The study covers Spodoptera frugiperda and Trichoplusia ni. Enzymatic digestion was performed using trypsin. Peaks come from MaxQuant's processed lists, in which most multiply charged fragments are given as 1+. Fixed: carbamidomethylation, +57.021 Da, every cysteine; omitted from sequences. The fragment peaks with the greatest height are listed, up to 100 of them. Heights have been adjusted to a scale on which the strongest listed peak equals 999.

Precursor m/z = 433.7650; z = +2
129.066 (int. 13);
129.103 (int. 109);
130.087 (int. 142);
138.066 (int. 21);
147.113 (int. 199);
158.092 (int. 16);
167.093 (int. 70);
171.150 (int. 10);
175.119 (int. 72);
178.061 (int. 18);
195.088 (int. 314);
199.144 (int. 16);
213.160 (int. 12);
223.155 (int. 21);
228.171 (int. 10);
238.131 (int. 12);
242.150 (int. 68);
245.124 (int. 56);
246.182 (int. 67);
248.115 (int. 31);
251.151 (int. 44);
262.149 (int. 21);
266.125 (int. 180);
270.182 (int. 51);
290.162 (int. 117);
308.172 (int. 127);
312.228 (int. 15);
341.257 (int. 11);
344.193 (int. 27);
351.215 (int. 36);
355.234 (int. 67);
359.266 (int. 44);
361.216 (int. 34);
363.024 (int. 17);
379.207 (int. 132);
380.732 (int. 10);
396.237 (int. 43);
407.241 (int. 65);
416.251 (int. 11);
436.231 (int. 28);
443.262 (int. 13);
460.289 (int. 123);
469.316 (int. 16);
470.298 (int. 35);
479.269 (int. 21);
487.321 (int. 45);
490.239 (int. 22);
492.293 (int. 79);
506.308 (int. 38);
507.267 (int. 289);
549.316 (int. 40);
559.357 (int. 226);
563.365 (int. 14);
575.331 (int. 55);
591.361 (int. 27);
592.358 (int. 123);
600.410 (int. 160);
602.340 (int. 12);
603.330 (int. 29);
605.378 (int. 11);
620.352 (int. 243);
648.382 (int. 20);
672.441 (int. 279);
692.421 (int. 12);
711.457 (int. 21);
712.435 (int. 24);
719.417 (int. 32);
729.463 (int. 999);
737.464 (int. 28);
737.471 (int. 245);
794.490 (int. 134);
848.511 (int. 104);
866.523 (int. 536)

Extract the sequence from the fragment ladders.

The neutral mass calculated from the precursor m/z 433.7650 and charge 2+ is 865.515 Da.

With water plus a proton (19.018) as the starting point, the y ladder from the C-terminus reads:
y1 175.119: +156.101 = R
y2 262.149: +87.030 = S
y3 361.216: +99.067 = V
y4 460.289: +99.073 = V
y5 559.357: +99.068 = V
y6 672.441: +113.084 = L/I
y7 729.463: +57.022 = G
Spacing between the final y ion and MH+: 137.06 = H

Starting from a proton (1.007), the b series reads from the N-terminus:
b2 195.088: +194.081 = a gap that fits G + H (order open)
b3 308.172: +113.084 = L/I
b4 407.241: +99.069 = V
b5 506.308: +99.067 = V
b6 605.378: +99.070 = V
End of the b ladder to MH+ - H2O: 243.13 = a gap that fits D + K, or R + S (order open)

HGLVVVSR matches; calculated mass 865.513 Da. Telling L from I takes more than these masses.

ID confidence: near certain
Marked peaks:
y1-NH3: 158.092
a2: 167.093
internal-VV-CO: 171.150
y1: 175.119
b2: 195.088
internal-VV: 199.144
internal-LV: 213.160
y2-NH3: 245.124
y2: 262.149
internal-GLV: 270.182
b3-H2O: 290.162
b3: 308.172
internal-LVV: 312.228
y3-NH3: 344.193
y3: 361.216
b4: 407.241
y4-NH3: 443.262
y4: 460.289
b5: 506.308
y5: 559.357
b6: 605.378
y6: 672.441
y7-H2O: 711.457
y7-NH3: 712.435
y7: 729.463
parent: 866.523